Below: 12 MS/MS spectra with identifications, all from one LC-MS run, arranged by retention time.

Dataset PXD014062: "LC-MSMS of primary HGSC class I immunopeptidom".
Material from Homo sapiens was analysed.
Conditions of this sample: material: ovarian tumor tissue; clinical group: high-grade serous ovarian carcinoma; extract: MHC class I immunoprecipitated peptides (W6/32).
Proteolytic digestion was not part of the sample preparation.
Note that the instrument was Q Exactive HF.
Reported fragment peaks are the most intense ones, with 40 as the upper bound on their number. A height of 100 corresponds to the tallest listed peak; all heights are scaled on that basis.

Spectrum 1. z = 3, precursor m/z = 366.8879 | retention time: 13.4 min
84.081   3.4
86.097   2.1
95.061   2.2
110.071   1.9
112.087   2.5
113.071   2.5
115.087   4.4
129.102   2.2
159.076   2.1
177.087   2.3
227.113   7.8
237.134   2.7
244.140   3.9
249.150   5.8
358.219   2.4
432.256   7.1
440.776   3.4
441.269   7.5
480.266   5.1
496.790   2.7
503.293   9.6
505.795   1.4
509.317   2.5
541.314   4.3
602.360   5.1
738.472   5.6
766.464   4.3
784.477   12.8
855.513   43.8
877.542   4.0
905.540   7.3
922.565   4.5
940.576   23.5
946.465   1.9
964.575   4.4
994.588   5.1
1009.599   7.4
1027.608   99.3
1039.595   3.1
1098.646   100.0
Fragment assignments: 112.087 immonium R-NH3; 159.076 y2-H2O; 177.087 y2; 227.113 b2-NH3; 244.140 b2; 249.150 b4++; 432.256 y4; 480.266 b4-NH3; 496.790 b9-NH3++; 503.293 y5; 602.360 y6; 738.472 a7; 766.464 b7; 855.513 y8; 905.540 b8-NH3; 922.565 b8; 994.588 y9-NH3; 1009.599 b9; 1098.646 prec
Proposed peptides: {"SRPRVAVRSA": 0.99}
Matched intensity: 55%; Cleavages seen: 7 of 9; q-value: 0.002; Residues whose order the peaks leave open: S1-R2, P3-R4

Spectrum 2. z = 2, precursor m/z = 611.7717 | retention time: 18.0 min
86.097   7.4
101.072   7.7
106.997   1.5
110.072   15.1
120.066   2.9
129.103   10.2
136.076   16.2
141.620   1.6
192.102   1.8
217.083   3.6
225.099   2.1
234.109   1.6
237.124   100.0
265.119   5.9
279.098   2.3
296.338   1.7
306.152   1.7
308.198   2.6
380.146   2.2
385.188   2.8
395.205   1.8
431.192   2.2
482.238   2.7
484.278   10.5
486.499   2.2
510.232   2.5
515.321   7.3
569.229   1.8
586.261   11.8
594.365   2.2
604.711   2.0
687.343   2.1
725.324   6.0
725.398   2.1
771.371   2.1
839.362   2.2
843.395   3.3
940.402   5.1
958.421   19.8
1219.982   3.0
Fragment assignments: 86.097 immonium L/I; 110.072 immonium H; 120.066 y1; 136.076 immonium Y; 217.083 y2-NH3; 225.099 int. HS; 234.109 y2; 237.124 a2; 265.119 b2; 279.098 int. YD; 380.146 b3; 395.205 int. SGIH; 431.192 b8++; 569.229 y6-NH3; 586.261 y6; 843.395 y9; 958.421 y10
Proposed peptides: {"TYDSGIHSGANT": 0.99}
Matched intensity: 71%; Cleavages seen: 6 of 11; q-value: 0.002; Residues whose order the peaks leave open: T1-Y2, S4-I6, H7-S8, G9-A10

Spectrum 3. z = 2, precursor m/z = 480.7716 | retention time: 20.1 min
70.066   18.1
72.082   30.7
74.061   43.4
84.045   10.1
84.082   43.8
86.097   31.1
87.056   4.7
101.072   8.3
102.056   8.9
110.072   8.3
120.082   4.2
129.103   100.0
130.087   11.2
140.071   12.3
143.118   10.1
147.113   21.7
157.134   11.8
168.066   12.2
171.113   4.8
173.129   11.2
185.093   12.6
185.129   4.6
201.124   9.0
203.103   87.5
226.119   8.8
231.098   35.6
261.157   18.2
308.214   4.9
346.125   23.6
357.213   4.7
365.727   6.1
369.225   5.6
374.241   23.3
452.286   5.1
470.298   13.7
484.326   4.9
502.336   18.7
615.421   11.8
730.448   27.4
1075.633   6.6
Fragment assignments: 74.061 a1; 84.045 immonium E-H2O; 84.082 immonium K-NH3; 86.097 immonium L/I; 87.056 immonium N; 102.056 immonium E; 129.103 y1-H2O; 130.087 y1-NH3; 147.113 y1; 203.103 a2; 231.098 b2; 261.157 y2; 308.214 y5++; 346.125 b3; 357.213 y3-NH3; 365.727 y6++; 374.241 y3; 470.298 int. DIKL; 484.326 y4-H2O; 502.336 y4; 615.421 y5; 730.448 y6
Proposed peptides: {"TEDIKLNK": 0.99}
Matched intensity: 75%; Cleavages seen: 6 of 7; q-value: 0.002; Residues whose order the peaks leave open: T1-E2

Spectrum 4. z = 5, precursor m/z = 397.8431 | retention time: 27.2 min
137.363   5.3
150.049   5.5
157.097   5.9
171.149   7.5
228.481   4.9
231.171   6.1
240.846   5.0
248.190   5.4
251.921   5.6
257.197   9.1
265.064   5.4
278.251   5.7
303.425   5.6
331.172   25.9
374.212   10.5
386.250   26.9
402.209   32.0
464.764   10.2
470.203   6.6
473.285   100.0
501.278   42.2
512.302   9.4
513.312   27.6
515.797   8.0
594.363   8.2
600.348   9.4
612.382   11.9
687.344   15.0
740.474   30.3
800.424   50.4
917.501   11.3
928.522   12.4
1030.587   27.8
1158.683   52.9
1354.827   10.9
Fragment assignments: 231.171 y2; 331.172 b3; 374.212 a4; 402.209 b4; 473.285 a5; 501.278 b5; 515.797 y9++; 600.348 b6; 917.501 y8; 1030.587 y9; 1158.683 y10
Proposed peptides: {"SSRAVVVKKIETRDGKLV": 0.90}
Matched intensity: 53%; Cleavages seen: 8 of 17; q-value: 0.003; Residues whose order the peaks leave open: S1-R3, V7-K8, E11-K16, L17-V18

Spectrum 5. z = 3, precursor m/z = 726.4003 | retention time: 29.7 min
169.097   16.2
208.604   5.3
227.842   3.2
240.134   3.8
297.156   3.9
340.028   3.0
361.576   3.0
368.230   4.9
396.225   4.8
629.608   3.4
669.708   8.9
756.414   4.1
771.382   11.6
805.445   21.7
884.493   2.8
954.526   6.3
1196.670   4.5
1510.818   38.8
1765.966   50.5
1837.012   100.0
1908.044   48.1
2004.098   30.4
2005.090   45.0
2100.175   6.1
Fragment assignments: 169.097 int. AP; 240.134 int. APA; 297.156 int. PAAG; 396.225 int. PAAGV; 771.382 y7; 805.445 y15++; 954.526 y19++; 1510.818 y14; 1765.966 y17; 1837.012 y18; 1908.044 y19; 2005.090 y20
Proposed peptides: {"TAPAAGVVPSRVKATPMPSRPS": 0.90}
Matched intensity: 81%; Cleavages seen: 7 of 21; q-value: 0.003; Residues whose order the peaks leave open: T1-A2, G6-V7, P9-T15, P16-S22

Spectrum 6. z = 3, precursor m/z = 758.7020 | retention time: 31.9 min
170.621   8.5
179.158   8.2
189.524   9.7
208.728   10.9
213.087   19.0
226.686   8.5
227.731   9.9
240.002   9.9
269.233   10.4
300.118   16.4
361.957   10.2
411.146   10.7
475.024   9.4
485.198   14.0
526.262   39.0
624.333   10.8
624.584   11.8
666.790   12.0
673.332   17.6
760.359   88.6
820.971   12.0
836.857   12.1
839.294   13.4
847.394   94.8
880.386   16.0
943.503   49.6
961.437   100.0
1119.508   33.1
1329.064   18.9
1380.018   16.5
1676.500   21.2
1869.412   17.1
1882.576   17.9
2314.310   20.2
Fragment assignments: 170.621 b3-H2O++; 213.087 int. PD; 300.118 int. PDS; 485.198 int. PDSAN; 526.262 y4; 673.332 y5; 760.359 y6; 847.394 y7; 943.503 b8; 961.437 y8; 1119.508 y10
Proposed peptides: {"TKKLDVEEPDSANSSFYSTR": 0.90}
Matched intensity: 62%; Cleavages seen: 7 of 19; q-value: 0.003; Residues whose order the peaks leave open: T1-E8, P9-D10, S11-A12, Y17-R20

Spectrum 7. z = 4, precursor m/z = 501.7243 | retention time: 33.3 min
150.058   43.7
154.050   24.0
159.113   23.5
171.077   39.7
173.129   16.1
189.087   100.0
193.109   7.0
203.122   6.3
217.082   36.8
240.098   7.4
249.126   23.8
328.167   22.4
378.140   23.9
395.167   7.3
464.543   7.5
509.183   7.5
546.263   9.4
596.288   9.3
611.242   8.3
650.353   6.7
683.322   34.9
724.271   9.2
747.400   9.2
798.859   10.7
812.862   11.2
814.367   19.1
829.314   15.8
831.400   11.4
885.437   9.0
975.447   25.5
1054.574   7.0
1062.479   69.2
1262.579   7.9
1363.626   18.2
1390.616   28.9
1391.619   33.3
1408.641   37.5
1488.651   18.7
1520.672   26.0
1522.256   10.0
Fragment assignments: 150.058 y1; 189.087 a2; 217.082 b2; 249.126 y2; 395.167 int. QEH; 611.242 b5; 724.271 b6-H2O; 812.862 b15++; 814.367 y7-NH3; 829.314 b7; 831.400 y7; 975.447 y9; 1062.479 y10
Proposed peptides: {"SEQEHMSISGSSARHMVM": 0.99}
Matched intensity: 45%; Cleavages seen: 9 of 17; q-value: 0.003; Residues whose order the peaks leave open: S1-E2, Q3-H5, M6-S7, G10-S11, S12-H15

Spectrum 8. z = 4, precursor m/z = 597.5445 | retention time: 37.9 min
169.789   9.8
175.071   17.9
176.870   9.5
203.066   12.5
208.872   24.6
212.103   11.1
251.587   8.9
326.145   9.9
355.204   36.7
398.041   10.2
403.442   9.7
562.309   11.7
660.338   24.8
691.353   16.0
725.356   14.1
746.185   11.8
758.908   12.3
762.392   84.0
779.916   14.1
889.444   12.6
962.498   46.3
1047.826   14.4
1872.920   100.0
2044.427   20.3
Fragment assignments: 175.071 a2; 203.066 b2; 212.103 int. PGG; 326.145 int. PGGN; 562.309 y4; 660.338 y12++; 691.353 y5; 762.392 y6; 962.498 y8; 1872.920 y18
Proposed peptides: {"SDPSKPGGNVEGATQSLAEQMRK": 0.90}
Matched intensity: 62%; Cleavages seen: 7 of 22; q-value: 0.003; Residues whose order the peaks leave open: S1-D2, P3-K5, P6-E11, G12-Q15, S16-L17, Q20-K23

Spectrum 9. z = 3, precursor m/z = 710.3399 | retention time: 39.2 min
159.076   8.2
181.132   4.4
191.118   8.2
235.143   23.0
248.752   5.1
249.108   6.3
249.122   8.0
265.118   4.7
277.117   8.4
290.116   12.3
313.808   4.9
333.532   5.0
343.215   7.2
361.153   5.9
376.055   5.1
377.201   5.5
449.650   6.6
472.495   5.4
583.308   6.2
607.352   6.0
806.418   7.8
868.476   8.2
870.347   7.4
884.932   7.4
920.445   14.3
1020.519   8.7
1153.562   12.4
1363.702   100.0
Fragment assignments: 159.076 b2; 249.108 y2; 249.122 int. FE-CO; 277.117 int. FE; 290.116 b3; 361.153 b4; 377.201 y3; 583.308 int. PIDEK; 884.932 y14++; 920.445 y15++; 1153.562 y9; 1363.702 y11
Proposed peptides: {"TGMAFEEPIDEKKFEKTE": 0.90}
Matched intensity: 62%; Cleavages seen: 7 of 17; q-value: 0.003; Residues whose order the peaks leave open: T1-G2, F5-E7, P8-I9, D10-E15, T17-E18

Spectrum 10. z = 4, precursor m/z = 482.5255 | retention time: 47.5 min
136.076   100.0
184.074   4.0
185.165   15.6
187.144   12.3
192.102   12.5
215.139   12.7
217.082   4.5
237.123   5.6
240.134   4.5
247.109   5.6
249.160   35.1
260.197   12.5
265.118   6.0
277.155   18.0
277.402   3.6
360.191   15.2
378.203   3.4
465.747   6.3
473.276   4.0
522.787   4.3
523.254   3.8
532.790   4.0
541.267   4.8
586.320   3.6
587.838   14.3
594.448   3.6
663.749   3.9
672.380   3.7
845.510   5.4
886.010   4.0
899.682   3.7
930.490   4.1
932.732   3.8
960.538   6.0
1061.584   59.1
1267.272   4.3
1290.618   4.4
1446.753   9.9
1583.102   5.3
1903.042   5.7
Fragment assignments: 136.076 immonium Y; 187.144 int. TL-CO; 215.139 int. TL; 217.082 int. TD; 237.123 int. YT-CO; 247.109 int. YT-H2O; 249.160 a2; 260.197 y2; 265.118 int. YT; 277.155 b2; 360.191 int. LYT-H2O; 378.203 int. LYT; 522.787 y9-NH3++; 523.254 b4-H2O; 541.267 b4; 587.838 y10++; 845.510 y7; 960.538 y8; 1061.584 y9
Proposed peptides: {"YLYTLVITDKEKAEKL": 0.85}
Matched intensity: 74%; Cleavages seen: 7 of 15; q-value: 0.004; Residues whose order the peaks leave open: Y1-L2, Y3-T4, L5-V6, K10-E14, K15-L16

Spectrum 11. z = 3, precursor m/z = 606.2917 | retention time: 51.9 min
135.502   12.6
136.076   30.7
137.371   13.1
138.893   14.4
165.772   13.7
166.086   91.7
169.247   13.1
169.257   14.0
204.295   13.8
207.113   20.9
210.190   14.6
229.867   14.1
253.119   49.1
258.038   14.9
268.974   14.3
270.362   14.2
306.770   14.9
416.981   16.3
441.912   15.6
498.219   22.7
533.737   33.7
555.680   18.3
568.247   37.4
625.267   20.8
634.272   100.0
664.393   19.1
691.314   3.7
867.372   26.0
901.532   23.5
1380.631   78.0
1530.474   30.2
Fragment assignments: 166.086 y1; 253.119 y2; 498.219 b9++; 533.737 b10++; 568.247 b11-H2O++; 625.267 b12-H2O++; 634.272 b12++; 867.372 b8; 1380.631 b13
Proposed peptides: {"SQHRGDADQASNILASF": 0.90}
Matched intensity: 56%; Cleavages seen: 7 of 16; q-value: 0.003; Residues whose order the peaks leave open: S1-D8, S11-N12, L14-A15

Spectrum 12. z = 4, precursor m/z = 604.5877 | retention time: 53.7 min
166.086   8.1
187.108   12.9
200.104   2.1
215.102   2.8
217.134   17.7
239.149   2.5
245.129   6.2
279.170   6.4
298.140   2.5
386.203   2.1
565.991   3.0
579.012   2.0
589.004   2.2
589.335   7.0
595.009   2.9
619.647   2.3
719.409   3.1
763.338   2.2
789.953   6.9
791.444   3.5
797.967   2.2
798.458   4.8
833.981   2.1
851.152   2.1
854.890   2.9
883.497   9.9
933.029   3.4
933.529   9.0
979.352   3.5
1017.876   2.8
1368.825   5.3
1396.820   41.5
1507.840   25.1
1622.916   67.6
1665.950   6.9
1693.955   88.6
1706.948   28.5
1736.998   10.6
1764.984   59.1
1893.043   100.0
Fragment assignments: 166.086 y1; 187.108 b2; 200.104 int. AQ; 217.134 int. PF-CO; 245.129 int. PF; 279.170 y2; 298.140 int. PEA; 589.004 b18+++; 1368.825 a14; 1396.820 b14; 1622.916 b16; 1665.950 a17; 1693.955 b17; 1736.998 a18; 1764.984 b18; 1893.043 b19
Proposed peptides: {"SVPGRKAPPRPGPVPEAAQPFLF": 0.90}
Matched intensity: 76%; Cleavages seen: 8 of 22; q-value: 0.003; Residues whose order the peaks leave open: S1-V2, P3-V14, P15-E16, P20-F21